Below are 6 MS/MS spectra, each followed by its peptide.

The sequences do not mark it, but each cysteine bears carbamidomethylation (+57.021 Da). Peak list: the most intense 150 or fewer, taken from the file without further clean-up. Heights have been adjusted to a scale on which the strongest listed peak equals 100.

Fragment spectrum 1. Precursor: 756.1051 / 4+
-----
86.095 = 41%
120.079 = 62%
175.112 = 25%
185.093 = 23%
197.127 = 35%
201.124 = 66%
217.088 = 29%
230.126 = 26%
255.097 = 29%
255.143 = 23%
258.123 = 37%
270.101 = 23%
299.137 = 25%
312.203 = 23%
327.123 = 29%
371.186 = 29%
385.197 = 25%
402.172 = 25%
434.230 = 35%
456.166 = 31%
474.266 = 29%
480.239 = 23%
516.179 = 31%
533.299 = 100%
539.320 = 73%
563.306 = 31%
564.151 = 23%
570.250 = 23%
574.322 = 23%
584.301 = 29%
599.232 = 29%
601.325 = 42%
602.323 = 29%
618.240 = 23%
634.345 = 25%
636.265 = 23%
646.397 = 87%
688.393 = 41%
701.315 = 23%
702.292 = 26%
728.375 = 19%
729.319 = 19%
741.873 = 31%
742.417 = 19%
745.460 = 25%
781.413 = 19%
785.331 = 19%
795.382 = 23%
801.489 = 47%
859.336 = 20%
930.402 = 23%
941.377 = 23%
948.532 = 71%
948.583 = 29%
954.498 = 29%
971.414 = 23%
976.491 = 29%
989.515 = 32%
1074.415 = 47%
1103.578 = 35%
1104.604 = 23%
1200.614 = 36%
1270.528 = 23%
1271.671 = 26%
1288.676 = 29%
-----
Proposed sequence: SLEQEDQEDITAFDLSPDNEVLVTASR [strong]
Ion assignments: 86.095 immonium L/I; 120.079 immonium F; 201.124 b2; 434.230 y4; 533.299 y5; 570.250 b5-NH3; 646.397 y6; 702.292 b6; 745.460 y7; 941.377 b8-H2O; 1074.415 b9; 1103.578 y10; 1200.614 y11; 1270.528 b11-H2O

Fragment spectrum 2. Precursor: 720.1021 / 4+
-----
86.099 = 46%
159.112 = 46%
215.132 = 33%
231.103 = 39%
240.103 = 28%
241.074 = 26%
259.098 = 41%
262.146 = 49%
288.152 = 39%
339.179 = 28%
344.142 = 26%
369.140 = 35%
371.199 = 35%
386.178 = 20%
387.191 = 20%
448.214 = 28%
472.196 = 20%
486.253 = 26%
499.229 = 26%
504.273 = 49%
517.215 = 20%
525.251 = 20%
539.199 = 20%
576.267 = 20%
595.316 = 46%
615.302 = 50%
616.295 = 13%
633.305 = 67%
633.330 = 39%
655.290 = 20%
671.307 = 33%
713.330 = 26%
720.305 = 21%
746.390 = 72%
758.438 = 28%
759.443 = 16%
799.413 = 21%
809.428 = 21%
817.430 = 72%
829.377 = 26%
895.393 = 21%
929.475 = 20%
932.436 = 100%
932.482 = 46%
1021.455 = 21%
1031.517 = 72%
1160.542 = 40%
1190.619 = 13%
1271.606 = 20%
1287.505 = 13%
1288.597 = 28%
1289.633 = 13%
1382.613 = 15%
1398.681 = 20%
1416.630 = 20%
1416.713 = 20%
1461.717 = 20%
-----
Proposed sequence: SVTTSASGSENLTLIQQEVDALEELSR [strong]
Ion assignments: 86.099 immonium L/I; 159.112 a2; 262.146 y2; 288.152 b3; 344.142 internal EVD; 371.199 b4-H2O; 472.196 internal QEVD; 486.253 y4-H2O; 504.273 y4; 615.302 y5-H2O; 616.295 b7-H2O; 633.330 y5; 746.390 y6; 799.413 y7-H2O; 817.430 y7; 932.482 y8; 1021.455 b11; 1031.517 y9; 1271.606 y11-NH3; 1398.681 y12-H2O; 1416.713 y12; 1461.717 b15

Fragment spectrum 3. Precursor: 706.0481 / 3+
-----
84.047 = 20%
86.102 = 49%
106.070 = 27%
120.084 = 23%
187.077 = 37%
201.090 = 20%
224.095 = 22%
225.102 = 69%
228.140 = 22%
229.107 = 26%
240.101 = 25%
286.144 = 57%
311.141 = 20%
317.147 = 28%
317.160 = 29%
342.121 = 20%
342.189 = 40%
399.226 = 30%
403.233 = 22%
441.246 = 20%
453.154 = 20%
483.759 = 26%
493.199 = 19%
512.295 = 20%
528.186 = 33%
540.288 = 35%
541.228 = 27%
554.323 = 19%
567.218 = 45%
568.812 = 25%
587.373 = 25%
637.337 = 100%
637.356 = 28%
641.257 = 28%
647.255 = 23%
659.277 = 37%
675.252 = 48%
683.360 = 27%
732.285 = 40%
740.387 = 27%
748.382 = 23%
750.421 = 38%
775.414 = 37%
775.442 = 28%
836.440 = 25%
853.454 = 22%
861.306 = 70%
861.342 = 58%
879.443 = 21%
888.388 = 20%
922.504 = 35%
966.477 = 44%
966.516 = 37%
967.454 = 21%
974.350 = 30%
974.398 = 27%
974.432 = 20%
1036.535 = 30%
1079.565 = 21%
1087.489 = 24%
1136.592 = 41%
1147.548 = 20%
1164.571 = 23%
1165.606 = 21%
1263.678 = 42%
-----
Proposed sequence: DAVLLNNIVQNFGMLDLVK [strong]
Ion assignments: 286.144 b3; 399.226 b4; 587.373 y5; 740.387 b7; 775.442 y7; 836.440 b8-NH3; 922.504 y8; 1036.535 y9; 1263.678 y11

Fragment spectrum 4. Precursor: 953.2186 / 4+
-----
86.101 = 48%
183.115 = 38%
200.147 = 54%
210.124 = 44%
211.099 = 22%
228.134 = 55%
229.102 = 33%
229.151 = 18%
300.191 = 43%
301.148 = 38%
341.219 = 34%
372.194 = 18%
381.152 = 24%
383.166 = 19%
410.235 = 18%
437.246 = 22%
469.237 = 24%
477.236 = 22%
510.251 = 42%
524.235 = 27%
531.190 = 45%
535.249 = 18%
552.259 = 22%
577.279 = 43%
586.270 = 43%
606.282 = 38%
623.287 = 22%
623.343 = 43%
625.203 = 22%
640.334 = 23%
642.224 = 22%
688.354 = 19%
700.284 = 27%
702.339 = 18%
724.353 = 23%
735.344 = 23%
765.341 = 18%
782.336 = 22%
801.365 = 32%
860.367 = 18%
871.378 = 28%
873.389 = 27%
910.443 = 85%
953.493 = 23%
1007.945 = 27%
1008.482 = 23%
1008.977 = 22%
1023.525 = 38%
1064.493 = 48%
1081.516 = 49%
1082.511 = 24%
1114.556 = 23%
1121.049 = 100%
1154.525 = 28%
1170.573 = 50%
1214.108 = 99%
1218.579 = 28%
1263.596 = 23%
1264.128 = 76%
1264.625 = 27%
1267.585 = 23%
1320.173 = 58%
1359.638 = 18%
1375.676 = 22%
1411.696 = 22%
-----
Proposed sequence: QVINNACATQAIVSVLLNCTHQDVHLGETLSEFK [strong]
Ion assignments: 210.124 b2-H2O; 228.134 b2; 300.191 internal IVS; 301.148 internal ATQ; 341.219 b3; 437.246 b4-H2O; 510.251 y4; 623.343 y5; 640.334 b6; 910.443 y8; 1007.945 y17²⁺; 1023.525 y9; 1064.493 y18²⁺; 1121.049 y19²⁺; 1154.525 b11-NH3; 1170.573 y20²⁺; 1214.108 y21²⁺; 1218.579 b22²⁺; 1267.585 b12-NH3; 1320.173 y23²⁺

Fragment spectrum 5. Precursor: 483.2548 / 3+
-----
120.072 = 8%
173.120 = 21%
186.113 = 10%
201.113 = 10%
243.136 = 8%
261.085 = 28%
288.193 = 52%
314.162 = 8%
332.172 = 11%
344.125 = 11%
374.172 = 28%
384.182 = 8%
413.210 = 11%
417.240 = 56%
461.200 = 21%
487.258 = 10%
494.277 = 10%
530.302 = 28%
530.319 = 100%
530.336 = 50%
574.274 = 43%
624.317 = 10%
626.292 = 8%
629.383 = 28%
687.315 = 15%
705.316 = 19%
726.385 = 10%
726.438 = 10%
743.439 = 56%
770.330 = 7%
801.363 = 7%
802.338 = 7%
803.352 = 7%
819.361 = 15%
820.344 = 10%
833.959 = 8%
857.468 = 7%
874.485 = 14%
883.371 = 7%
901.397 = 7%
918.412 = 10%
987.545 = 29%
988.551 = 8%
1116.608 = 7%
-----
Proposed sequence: SIMELMNVLELR [very strong]
Ion assignments: 374.172 internal IME; 417.240 y3; 461.200 b4; 494.277 y8²⁺; 530.336 y4; 574.274 b5; 624.317 y10²⁺; 629.383 y5; 687.315 b6-H2O; 705.316 b6; 743.439 y6; 801.363 b7-H2O; 802.338 b7-NH3; 819.361 b7; 857.468 y7-NH3; 874.485 y7; 901.397 b8-NH3; 987.545 y8; 988.551 y8 isotope; 1116.608 y9

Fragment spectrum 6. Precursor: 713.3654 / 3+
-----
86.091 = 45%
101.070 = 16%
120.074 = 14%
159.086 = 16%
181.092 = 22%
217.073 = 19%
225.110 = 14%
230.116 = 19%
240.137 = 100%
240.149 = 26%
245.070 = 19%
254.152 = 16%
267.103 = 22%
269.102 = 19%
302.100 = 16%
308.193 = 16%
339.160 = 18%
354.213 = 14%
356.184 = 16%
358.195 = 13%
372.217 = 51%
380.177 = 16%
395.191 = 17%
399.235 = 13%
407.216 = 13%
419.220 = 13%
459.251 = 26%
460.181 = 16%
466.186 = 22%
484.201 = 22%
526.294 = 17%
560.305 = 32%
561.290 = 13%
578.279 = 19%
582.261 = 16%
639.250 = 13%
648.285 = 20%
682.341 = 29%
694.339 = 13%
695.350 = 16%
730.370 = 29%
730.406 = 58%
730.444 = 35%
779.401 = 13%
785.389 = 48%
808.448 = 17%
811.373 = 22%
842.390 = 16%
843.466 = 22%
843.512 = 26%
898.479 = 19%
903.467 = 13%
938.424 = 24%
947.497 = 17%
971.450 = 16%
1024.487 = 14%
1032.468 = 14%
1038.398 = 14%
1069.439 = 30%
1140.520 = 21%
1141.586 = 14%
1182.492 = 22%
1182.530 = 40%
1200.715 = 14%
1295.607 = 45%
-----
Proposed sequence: DEGWLAEHMLILGITSPAGK [strong]
Ion assignments: 302.100 b3; 354.213 y4-H2O; 372.217 y4; 459.251 y5; 560.305 y6; 730.406 y8; 947.497 y18²⁺; 1069.439 b9; 1182.530 b10; 1200.715 y12; 1295.607 b11

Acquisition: The sample under study is from Homo sapiens. One-shot shotgun proteome profiling of a human induced pluripotent stem cell line without prefractionation, using a long monolithic silica C18 capillary column and a long gradient. Measurements were made in triplicate to build a customised protein database. Proteolysis was carried out with trypsin. The instrument was TripleTOF 5600.